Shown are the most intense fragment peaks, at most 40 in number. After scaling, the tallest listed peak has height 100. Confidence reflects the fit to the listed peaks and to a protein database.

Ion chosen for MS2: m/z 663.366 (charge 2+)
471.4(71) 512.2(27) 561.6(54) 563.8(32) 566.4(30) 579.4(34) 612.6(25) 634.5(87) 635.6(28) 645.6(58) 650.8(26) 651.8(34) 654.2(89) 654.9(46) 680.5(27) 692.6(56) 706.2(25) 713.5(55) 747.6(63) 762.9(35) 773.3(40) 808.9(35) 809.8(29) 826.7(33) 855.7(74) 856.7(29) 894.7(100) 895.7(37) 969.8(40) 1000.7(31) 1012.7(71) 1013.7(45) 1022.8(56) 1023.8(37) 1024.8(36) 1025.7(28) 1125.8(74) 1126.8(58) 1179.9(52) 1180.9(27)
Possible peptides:
1. GFVQFIYNPIK: 99%
Calculated mass: 1324.7180 Da
Intensity explained: 48%
Bond coverage: 8 of 10
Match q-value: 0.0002
Neutral mass: 1324.717 Da
Order taken from the database: G1-F2, P9-I10
Marked peaks: 894.7 y7, 634.5 y5, 855.7 b7, 471.4 y4, 747.6 y6, 692.6 b6, 1022.8 y8, 561.6 y9^2, 1179.9 b10, 969.8 b8, 1023.8 y8 iso1, 895.7 y7 iso1, 579.4 b5, 856.7 b7 iso1, 635.6 y5 iso1, 512.2 y8^2, 1180.9 b10 iso1

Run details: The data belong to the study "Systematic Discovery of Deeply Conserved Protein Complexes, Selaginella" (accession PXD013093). Sample origin: Selaginella moellendorffii. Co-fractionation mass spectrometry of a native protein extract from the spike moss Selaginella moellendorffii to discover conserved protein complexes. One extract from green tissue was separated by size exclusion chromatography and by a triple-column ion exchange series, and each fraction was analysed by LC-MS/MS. Conditions of this sample: run type: fraction series; material: green tissue; extract: native protein extract, size exclusion chromatography; fraction: SEC fraction 12. Digestion of the proteins employed trypsin. For these measurements the instrument was Orbitrap Fusion Lumos. Fragment tolerance: 0.5 m/z.